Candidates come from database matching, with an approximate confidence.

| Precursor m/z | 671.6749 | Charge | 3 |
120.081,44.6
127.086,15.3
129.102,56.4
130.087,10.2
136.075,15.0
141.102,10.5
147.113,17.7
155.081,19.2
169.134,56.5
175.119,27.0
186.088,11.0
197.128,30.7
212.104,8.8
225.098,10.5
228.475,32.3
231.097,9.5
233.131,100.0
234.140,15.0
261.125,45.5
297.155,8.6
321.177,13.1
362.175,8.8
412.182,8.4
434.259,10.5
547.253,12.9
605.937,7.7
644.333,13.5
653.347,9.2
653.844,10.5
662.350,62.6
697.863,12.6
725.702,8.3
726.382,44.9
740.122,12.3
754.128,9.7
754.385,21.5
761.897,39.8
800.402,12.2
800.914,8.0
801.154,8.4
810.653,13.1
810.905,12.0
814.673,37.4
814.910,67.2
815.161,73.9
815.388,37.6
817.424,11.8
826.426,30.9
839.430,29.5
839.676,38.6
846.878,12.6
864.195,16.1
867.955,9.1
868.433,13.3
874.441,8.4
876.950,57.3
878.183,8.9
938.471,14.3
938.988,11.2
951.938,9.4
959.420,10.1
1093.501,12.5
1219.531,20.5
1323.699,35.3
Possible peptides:
  M[+15.9949]LTEAGAPELQRHELSSK - confident, 99%
Theoretical neutral mass: 2011.9997 Da
Error: +1.6 ppm
Bonds covered: 10 of 17
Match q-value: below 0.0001
Organism: Homo sapiens
Observed mass: 2012.003 Da
Residues the ladder does not order: M1-L2, P8-E14
Assigned peaks:
147.113 y1
234.140 y2
321.177 y3
434.259 y4
1323.699 y11
662.350 y11++
697.863 y12++
726.382 y13++
761.897 y14++
826.426 y15++
876.950 y16++
261.125 b2
362.175 b3
129.102 y1-H2O
130.087 y1-NH3
839.430 y7-NH3
653.347 y11-H2O++
653.844 y11-NH3++
817.424 y15-H2O++
867.955 y16-H2O++
868.433 y16-NH3++
197.128 b2-CH4SO
233.131 a2
297.155 AGAP internal

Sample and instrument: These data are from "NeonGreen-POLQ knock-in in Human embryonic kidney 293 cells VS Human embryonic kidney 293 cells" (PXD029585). Organism: Homo sapiens. The sample: strain: HEK-293T; material: nuclear extract; extract: mNeonGreen-Trap immunoprecipitation. The sample was digested using trypsin. The fragmentation method was HCD, and the measurements were made on Orbitrap Exploris 480.